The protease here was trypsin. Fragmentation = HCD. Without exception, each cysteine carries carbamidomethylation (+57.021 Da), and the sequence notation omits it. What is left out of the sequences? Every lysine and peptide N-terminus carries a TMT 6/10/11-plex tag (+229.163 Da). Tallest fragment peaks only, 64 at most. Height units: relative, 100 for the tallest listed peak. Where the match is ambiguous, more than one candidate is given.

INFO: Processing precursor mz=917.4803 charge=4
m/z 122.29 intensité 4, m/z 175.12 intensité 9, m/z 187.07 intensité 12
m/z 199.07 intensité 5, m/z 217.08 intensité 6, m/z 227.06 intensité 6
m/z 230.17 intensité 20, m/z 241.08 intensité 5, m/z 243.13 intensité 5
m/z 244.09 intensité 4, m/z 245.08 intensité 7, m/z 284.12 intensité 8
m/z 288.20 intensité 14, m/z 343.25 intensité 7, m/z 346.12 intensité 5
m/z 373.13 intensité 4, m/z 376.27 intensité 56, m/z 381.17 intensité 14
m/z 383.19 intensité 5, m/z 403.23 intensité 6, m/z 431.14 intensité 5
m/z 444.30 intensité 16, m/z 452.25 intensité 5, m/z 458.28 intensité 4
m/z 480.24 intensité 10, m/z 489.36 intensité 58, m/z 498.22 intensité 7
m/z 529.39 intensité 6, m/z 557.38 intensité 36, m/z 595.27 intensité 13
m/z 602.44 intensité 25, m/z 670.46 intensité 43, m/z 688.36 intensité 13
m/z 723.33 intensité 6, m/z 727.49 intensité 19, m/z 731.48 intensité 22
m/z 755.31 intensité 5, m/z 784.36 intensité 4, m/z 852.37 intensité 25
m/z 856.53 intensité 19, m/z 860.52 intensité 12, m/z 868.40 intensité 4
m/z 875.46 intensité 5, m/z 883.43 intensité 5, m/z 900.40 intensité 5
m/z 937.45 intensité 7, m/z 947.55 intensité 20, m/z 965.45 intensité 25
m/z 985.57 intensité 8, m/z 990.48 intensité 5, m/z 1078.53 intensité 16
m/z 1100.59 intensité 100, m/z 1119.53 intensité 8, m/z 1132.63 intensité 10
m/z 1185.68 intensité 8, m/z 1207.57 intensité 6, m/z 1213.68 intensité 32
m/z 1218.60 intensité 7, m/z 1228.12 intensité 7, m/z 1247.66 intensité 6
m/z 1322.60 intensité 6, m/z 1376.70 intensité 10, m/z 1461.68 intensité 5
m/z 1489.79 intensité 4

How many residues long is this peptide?
29 residues long.

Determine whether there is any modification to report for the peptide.
No reportable modification.

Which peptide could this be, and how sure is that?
{"LTIIGEEDLPPGEVDQELIEDGQSEEILK": "99%"}

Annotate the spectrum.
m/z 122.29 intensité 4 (?), m/z 175.12 intensité 9 (?), m/z 187.07 intensité 12 (internal-GE)
m/z 199.07 intensité 5 (internal-SE-H2O), m/z 217.08 intensité 6 (internal-SE), m/z 227.06 intensité 6 (internal-ED-H2O)
m/z 230.17 intensité 20 (tag ion), m/z 241.08 intensité 5 (?), m/z 243.13 intensité 5 (internal-EL)
m/z 244.09 intensité 4 (internal-DQ), m/z 245.08 intensité 7 (internal-ED), m/z 284.12 intensité 8 (internal-PGE)
m/z 288.20 intensité 14 (?), m/z 343.25 intensité 7 (b1), m/z 346.12 intensité 5 (internal-SEE)
m/z 373.13 intensité 4 (internal-DQE), m/z 376.27 intensité 56 (y1), m/z 381.17 intensité 14 (internal-PPGE)
m/z 383.19 intensité 5 (internal-PGEV), m/z 403.23 intensité 6 (?), m/z 431.14 intensité 5 (internal-GEED)
m/z 444.30 intensité 16 (b2), m/z 452.25 intensité 5 (?), m/z 458.28 intensité 4 (?)
m/z 480.24 intensité 10 (internal-PPGEV), m/z 489.36 intensité 58 (y2), m/z 498.22 intensité 7 (internal-PGEVD)
m/z 529.39 intensité 6 (a3), m/z 557.38 intensité 36 (b3), m/z 595.27 intensité 13 (internal-PPGEVD)
m/z 602.44 intensité 25 (y3), m/z 670.46 intensité 43 (b4), m/z 688.36 intensité 13 (?)
m/z 723.33 intensité 6 (?), m/z 727.49 intensité 19 (b5), m/z 731.48 intensité 22 (y4)
m/z 755.31 intensité 5 (?), m/z 784.36 intensité 4 (?), m/z 852.37 intensité 25 (?)
m/z 856.53 intensité 19 (b6), m/z 860.52 intensité 12 (y5), m/z 868.40 intensité 4 (?)
m/z 875.46 intensité 5 (?), m/z 883.43 intensité 5 (?), m/z 900.40 intensité 5 (?)
m/z 937.45 intensité 7 (?), m/z 947.55 intensité 20 (y6), m/z 965.45 intensité 25 (?)
m/z 985.57 intensité 8 (b7), m/z 990.48 intensité 5 (?), m/z 1078.53 intensité 16 (?)
m/z 1100.59 intensité 100 (b8), m/z 1119.53 intensité 8 (?), m/z 1132.63 intensité 10 (y8)
m/z 1185.68 intensité 8 (a9), m/z 1207.57 intensité 6 (?), m/z 1213.68 intensité 32 (b9)
m/z 1218.60 intensité 7 (?), m/z 1228.12 intensité 7 (?), m/z 1247.66 intensité 6 (y9)
m/z 1322.60 intensité 6 (?), m/z 1376.70 intensité 10 (y10), m/z 1461.68 intensité 5 (?)
m/z 1489.79 intensité 4 (y11)

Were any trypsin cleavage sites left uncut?
Count: 0.

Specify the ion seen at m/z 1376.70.
m/z 1376.70 corresponds to y10, i.e. the last 10 residues (EDGQSEEILK), charge 1+.

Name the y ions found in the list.
y1, y2, y3, y4, y5, y6, y8, y9, y10 and y11.

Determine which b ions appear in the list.
b1, b2, b3, b4, b5, b6, b7, b8 and b9.